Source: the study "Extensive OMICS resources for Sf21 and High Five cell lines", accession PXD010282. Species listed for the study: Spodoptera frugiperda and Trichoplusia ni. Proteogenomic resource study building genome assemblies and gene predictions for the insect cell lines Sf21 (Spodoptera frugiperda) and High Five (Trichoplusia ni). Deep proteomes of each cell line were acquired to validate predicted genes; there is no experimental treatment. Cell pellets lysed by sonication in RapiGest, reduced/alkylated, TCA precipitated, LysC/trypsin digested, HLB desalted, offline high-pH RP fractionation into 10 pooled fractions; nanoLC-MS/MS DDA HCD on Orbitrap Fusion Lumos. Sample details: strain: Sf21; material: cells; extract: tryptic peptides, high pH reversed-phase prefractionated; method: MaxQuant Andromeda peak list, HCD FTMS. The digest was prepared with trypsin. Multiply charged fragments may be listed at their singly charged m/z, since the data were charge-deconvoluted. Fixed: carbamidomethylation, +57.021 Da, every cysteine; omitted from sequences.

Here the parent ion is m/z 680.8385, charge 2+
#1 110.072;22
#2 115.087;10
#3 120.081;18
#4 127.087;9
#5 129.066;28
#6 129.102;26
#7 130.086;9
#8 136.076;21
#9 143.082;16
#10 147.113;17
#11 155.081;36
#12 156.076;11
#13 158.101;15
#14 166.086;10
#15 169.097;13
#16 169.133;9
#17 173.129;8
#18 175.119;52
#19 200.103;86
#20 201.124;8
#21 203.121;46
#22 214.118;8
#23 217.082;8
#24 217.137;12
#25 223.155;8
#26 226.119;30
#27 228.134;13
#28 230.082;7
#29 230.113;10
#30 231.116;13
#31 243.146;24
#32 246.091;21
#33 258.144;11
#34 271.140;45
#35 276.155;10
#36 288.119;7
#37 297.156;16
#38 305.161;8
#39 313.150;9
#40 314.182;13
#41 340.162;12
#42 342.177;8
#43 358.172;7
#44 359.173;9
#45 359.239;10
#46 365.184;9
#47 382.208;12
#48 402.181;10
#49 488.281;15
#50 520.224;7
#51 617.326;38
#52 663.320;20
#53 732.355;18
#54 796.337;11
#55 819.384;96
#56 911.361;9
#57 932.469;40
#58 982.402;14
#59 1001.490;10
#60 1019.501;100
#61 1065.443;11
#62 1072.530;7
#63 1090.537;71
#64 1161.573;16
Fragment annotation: 175.119 y1 +R | 359.239 y3 +LA | 488.281 y4 +E | 617.326 y5 +E | 732.355 y6 +D | 819.384 y7 +S | 932.469 y8 +I | 1019.501 y9 +S | 1090.537 y10 +A | 1161.573 y11 +A | 129.066 b2 +GA | 200.103 b3 +A | 271.140 b4 +A | 342.177 b5 +A | 1001.490 y9-H2O | 1072.530 y10-H2O | 243.146 a4 | 314.182 a5 | 115.087 internal-AA-CO | 143.082 internal-AA | 173.129 internal-SI-CO | 201.124 internal-SI | 214.118 internal-AAA | 230.113 internal-AAS
Suggested sequence: GAAAASISDEELAR
Confidence: toss-up
Other contenders: GAAAASLSDEELAR, toss-up